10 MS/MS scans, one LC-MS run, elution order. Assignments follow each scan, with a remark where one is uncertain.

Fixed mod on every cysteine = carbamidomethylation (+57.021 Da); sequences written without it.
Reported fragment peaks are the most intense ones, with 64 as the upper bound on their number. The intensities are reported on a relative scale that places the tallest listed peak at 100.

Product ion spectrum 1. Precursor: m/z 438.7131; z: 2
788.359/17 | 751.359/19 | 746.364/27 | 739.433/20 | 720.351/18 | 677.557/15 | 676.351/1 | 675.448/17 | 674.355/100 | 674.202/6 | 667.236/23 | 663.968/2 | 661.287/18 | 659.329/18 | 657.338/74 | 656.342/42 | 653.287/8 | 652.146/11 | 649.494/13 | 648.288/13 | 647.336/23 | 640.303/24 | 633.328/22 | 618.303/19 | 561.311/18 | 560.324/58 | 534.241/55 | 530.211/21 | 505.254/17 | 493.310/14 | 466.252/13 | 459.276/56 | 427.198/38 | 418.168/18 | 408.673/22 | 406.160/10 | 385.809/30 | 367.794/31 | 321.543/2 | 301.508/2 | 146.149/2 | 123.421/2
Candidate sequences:
* AMNTLNGR - speculative, 25%
* another sequence or form - fair, 75%
Measured neutral mass: 875.412 Da
Interpreted peaks: 418.168: b4; 459.276: y4; 560.324: y5; 656.342: y6-H2O; 657.338: y6-NH3; 674.355: y6; 788.359: y7-NH3

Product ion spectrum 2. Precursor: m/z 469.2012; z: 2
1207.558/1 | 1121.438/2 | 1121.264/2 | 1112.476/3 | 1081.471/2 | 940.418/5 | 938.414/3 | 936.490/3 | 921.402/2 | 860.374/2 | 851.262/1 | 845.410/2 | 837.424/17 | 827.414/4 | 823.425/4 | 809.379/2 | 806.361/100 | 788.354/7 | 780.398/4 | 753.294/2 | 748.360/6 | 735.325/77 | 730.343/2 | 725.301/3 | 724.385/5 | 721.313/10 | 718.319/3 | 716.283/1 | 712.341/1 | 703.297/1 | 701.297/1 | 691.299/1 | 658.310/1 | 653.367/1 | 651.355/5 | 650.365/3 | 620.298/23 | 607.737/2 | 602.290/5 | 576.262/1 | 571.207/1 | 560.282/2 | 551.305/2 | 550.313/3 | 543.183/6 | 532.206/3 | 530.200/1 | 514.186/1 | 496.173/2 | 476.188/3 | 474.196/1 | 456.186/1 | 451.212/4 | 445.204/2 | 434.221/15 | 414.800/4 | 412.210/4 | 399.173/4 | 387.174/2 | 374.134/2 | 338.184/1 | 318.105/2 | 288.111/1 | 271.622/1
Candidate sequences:
* MADWTEGK - fair, 80%
* another sequence or form - speculative, 20%
Measured neutral mass: 936.388 Da
Interpreted peaks: 434.221: y4; 474.196: internal ADWT; 532.206: internal DWTE; 602.290: y5-H2O; 620.298: y5; 716.283: b6-H2O; 735.325: y6; 788.354: y7-H2O; 806.361: y7

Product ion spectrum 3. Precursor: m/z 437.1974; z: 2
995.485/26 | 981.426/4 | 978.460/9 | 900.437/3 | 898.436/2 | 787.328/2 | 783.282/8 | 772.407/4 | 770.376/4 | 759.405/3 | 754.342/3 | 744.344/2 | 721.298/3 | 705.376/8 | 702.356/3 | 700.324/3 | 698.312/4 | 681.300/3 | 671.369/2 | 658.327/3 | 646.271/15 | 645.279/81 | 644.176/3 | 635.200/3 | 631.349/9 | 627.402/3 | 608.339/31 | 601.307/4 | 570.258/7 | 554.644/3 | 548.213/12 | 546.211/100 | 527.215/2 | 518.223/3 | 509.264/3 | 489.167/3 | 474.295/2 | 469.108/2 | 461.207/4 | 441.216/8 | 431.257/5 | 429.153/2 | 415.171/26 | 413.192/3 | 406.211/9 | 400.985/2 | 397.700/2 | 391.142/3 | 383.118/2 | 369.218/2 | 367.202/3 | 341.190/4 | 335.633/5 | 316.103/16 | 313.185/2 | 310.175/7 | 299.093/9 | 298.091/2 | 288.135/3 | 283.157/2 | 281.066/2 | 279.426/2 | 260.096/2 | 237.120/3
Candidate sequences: unknown
Measured neutral mass: 872.380 Da

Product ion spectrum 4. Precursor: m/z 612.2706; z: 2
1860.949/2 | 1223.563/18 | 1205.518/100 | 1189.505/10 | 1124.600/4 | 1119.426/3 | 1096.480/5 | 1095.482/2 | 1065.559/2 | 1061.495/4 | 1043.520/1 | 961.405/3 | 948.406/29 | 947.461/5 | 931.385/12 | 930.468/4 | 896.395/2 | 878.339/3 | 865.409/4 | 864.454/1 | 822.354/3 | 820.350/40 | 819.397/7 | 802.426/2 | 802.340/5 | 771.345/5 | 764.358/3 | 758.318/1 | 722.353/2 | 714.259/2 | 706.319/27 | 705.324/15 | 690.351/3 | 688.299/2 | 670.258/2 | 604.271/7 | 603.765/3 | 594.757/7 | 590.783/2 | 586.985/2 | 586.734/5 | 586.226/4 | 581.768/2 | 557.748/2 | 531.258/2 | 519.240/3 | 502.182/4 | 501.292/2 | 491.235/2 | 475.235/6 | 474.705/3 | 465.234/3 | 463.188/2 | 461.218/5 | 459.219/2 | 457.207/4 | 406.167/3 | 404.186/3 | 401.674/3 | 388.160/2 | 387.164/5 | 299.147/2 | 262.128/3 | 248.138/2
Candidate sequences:
* QFQDTENWR - good, 95%
PTMs: none
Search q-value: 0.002
Measured neutral mass: 1222.527 Da
Stretches of unproven order: N7-R9
Interpreted peaks: 248.138: a2; 387.164: b3-NH3; 401.674: y6-H2O++; 404.186: b3; 474.705: y7++; 475.235: y3; 502.182: b4-NH3; 604.271: y4; 688.299: y5-NH3; 705.324: y5; 802.340: y6-H2O; 820.350: y6; 931.385: y7-NH3; 948.406: y7; 1095.482: y8
Another precursor seems to contribute: YNQLSEDLDK [z=2] - 406.167: b3; 706.319: y6; 819.397: y7; 947.461: y8; 1061.495: y9

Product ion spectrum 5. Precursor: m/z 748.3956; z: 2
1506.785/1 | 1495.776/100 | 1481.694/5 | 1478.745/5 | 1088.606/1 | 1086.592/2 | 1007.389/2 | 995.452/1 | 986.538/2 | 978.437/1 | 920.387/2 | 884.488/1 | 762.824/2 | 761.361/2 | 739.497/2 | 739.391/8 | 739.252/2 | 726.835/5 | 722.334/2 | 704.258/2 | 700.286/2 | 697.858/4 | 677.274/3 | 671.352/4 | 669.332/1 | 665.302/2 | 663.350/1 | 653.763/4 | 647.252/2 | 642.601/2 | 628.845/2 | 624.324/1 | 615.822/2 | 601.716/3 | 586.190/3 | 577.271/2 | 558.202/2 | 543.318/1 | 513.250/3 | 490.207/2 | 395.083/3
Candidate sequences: none found
Measured neutral mass: 1494.777 Da

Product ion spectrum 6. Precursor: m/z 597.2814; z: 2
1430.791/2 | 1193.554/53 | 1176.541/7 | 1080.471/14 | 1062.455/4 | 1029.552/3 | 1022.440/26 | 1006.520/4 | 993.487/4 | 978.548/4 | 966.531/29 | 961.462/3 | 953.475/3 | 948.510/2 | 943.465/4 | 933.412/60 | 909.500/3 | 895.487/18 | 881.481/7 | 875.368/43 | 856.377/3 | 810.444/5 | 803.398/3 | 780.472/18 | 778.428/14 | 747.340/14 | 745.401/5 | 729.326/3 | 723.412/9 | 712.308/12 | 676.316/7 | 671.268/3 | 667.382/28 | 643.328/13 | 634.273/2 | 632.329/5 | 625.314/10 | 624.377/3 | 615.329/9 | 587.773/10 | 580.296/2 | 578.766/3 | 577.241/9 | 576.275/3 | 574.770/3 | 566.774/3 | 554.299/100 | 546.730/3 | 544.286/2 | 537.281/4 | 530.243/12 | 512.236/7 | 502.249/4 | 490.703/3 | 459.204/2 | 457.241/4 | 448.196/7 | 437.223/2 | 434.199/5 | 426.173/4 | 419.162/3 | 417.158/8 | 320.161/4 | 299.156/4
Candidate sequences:
* LFGEAVEGEDK - good, 95%
PTMs: none
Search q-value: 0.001
Measured neutral mass: 1192.548 Da
Stretches of unproven order: G3-E4, E9-K11
Interpreted peaks: 448.196: y4; 577.241: y5; 676.316: y6; 729.326: y7-H2O; 747.340: y7; 803.398: b8; 933.412: y9; 1062.455: y10-H2O; 1080.471: y10; 1193.554: precursor

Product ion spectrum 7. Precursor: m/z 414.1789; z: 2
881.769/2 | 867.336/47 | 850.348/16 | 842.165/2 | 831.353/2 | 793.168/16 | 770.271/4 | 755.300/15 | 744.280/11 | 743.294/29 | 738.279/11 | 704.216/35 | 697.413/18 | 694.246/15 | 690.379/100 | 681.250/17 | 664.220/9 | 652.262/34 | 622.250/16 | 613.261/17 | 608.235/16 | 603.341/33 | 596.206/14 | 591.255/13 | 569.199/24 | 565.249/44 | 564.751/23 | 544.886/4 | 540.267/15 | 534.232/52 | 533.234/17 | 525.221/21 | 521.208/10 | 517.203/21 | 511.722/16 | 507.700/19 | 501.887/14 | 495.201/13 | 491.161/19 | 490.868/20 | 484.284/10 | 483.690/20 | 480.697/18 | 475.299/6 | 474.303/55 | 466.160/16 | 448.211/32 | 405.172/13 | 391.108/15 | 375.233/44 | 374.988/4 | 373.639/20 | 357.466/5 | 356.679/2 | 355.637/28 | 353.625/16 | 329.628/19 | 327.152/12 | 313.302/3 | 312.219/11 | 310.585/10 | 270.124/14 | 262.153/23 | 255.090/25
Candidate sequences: not identified
Measured neutral mass: 826.343 Da

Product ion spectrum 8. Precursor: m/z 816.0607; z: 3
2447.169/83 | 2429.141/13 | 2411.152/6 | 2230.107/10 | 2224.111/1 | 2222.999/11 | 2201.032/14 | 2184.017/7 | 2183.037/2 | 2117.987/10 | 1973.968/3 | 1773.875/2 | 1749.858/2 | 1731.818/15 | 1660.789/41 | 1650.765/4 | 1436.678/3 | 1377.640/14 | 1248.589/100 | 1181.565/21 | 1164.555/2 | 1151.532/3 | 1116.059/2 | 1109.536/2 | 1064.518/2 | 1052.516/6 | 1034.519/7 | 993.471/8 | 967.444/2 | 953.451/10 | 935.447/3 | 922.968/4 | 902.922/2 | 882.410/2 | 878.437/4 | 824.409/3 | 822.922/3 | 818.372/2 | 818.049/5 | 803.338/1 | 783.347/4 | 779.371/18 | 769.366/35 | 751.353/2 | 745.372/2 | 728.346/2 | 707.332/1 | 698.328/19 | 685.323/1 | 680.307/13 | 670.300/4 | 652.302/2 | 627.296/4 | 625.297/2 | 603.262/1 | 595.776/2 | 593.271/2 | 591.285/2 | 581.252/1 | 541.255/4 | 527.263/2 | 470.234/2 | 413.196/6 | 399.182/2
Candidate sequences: no peptide assigned
Measured neutral mass: 2445.160 Da

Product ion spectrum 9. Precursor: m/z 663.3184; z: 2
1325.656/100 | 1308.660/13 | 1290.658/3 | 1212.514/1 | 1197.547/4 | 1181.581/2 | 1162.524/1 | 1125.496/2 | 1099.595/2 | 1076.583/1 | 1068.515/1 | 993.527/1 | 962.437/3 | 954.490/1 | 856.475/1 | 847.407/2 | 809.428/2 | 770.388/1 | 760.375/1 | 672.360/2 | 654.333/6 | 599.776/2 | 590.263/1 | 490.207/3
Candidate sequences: no reliable match
Measured neutral mass: 1324.622 Da

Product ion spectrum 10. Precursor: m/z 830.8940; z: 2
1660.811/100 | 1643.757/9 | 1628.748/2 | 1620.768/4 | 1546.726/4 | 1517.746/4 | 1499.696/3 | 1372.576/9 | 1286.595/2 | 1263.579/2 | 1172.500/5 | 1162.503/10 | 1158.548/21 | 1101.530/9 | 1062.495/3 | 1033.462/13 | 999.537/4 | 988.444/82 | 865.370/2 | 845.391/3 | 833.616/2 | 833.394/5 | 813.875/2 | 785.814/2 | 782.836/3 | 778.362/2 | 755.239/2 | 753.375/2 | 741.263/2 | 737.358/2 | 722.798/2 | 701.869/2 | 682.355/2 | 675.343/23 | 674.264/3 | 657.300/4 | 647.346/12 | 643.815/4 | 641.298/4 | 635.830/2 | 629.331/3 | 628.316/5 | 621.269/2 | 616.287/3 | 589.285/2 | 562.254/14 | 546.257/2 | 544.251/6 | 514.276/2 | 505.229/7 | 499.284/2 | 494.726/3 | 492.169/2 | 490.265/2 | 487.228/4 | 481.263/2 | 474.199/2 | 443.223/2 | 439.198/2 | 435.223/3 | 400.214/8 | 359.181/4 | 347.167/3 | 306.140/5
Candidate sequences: unknown
Measured neutral mass: 1659.773 Da

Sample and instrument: The origin of the sample is Periconia digitata. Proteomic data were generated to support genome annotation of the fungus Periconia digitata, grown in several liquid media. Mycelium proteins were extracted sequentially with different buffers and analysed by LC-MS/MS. The sample: strain: Y3 (CNCM I-4278); material: mycelium. Protein cleavage by trypsin. Instrument of acquisition: timsTOF Pro.